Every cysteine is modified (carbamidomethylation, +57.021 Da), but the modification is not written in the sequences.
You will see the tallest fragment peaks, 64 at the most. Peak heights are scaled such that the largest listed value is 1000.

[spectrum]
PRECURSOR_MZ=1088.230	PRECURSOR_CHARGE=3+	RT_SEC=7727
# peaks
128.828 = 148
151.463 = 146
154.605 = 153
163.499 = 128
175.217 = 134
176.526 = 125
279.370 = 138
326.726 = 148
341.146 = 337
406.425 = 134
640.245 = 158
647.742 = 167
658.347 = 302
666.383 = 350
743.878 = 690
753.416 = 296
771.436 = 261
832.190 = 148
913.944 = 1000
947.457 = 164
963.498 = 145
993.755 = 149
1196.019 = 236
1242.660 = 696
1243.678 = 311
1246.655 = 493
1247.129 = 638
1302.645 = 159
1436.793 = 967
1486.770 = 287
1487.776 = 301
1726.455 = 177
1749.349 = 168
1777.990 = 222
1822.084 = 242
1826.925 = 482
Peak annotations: {"1242.66": "y_11", "1486.77": "y_13 +PM[+15.9949]", "743.88": "y_13^2", "1826.93": "y_16 +PEN", "913.94": "y_16^2", "963.50": "y_17^2 +V", "1246.66": "y_21^2", "658.35": "b_7", "771.44": "b_8 +I", "1436.79": "b_13", "753.42": "b_8-H2O", "341.15": "int. PEN", "666.38": "int. PLK[+100.0160]QV", "1487.78": "y_13 M+1"}
Assignment: VLAGTTDIPLK[+100.0160]QVPENPM[+15.9949]PTEADIQDILK [60%]

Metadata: Sample organism: Saccharomyces cerevisiae. Experimental condition: material: mitochondria (mitoplasts); genotype: wild type; extract: anti-succinyllysine enrichment. Proteolytic enzyme: trypsin. Run on LTQ Orbitrap Elite, fragmented with HCD.